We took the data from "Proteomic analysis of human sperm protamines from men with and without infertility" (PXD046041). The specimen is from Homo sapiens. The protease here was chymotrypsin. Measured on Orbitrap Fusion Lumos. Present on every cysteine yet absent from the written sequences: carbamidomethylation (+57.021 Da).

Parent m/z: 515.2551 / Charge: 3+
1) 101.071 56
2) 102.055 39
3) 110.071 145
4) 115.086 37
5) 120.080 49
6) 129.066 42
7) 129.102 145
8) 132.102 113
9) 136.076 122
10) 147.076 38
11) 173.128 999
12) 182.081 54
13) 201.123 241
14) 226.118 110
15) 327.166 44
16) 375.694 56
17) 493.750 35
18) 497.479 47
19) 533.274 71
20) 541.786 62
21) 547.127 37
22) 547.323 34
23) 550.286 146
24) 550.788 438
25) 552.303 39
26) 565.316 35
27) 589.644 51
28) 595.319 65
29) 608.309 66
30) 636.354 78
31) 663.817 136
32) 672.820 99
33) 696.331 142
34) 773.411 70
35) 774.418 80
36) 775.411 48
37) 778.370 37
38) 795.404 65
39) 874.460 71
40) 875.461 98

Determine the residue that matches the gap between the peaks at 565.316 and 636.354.
The step is 71.038; alanine (A) has residue mass 71.037 and matches it.

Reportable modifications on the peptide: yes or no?
No, nothing to report.

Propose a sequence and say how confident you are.
SLEDPQTHANRIY
Confidence: 99%

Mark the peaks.
* 182.081 = y1
* 565.316 = y4
* 636.354 = y5
* 773.411 = y6
* 874.460 = y7
* 550.286 = y9^2+
* 201.123 = b2
* 541.786 = y9-NH3^2+
* 663.817 = y11-NH3^2+
* 173.128 = a2
* 226.118 = PQ internal
* 327.166 = PQT internal
* 101.071 = Imm-Q
* 102.055 = Imm-E
* 110.071 = Imm-H
* 136.076 = Imm-Y